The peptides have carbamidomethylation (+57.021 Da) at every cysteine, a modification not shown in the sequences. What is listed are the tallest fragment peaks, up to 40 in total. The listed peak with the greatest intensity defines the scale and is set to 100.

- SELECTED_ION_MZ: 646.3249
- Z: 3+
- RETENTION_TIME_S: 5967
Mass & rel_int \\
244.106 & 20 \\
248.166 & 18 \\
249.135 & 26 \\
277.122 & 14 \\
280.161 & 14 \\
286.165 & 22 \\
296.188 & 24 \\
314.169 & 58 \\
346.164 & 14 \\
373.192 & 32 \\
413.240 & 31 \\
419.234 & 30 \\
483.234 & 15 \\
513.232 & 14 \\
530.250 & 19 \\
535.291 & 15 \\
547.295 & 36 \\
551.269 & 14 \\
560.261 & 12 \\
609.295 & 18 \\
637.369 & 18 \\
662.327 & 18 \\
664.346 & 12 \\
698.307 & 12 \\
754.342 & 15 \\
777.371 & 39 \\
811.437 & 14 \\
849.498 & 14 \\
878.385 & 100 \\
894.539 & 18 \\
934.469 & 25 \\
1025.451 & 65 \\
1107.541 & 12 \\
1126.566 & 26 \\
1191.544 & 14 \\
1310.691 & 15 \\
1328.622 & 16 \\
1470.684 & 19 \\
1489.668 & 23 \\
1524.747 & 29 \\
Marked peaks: 878.385: y8, 1025.451: y9, 513.232: y9(2+), 1328.622: y12, 1524.747: y14, 314.169: b3, 413.240: b4, 530.250: y5-NH3, 754.342: y14-NH3(2+)
Top hit: AEIVPVTTTFTDDQGNTK (90%)
Elemental formula: C83H133N21O32; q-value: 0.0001; Neutral mass: 1935.953 Da; Order not shown by the fragments: A1-I3, P5-V6, T11-K18

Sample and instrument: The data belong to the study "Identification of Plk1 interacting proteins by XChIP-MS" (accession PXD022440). Biological source: Xenopus laevis. Sample details: material: chromatin immunoprecipitate from sperm nuclei replicated in egg extract; extract: formaldehyde cross-linked chromatin immunoprecipitation, in-gel tryptic digest. Digestion: trypsin. The mass spectrometer used for acquisition was TripleTOF 4600.